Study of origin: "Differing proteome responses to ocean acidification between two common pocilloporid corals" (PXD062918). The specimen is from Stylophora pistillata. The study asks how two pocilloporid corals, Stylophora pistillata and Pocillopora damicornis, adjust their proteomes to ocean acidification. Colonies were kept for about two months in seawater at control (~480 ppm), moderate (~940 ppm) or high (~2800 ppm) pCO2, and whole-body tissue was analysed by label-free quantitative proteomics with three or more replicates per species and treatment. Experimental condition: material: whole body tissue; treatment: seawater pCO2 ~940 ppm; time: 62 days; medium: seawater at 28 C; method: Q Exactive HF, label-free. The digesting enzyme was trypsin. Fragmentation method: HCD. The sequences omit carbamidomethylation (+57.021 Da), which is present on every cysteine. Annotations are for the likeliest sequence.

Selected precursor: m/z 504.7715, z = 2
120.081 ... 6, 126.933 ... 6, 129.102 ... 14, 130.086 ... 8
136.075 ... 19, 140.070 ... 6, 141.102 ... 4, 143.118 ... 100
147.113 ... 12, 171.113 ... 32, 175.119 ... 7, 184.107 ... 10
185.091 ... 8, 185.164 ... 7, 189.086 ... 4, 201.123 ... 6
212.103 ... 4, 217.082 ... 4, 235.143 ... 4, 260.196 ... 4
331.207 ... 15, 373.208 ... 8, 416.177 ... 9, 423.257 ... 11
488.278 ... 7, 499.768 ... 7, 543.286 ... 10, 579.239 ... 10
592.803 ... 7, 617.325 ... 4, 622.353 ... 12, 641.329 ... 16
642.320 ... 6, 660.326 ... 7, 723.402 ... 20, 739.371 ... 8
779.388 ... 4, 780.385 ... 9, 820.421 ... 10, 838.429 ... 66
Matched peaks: 143.118: a(2); 838.429: y(7); 171.113: b(2); 723.402: y(6); 136.075: immonium Y; 129.102: y(1)-H2O; 622.353: y(5); 147.113: y(1); 423.257: y(3); 820.421: y(7)-H2O; 416.177: internal DTAQ; 130.086: y(1)-NH3; 217.082: internal DT; 260.196: y(2); 189.086: internal DT-CO
Ranked matches:
* AVDTAQYLK (confident, 99%)
Theoretical neutral mass: 1007.5288 Da; Matched intensity: 64%; Cleavages seen: 6 of 8; Precursor neutral mass: 1007.528 Da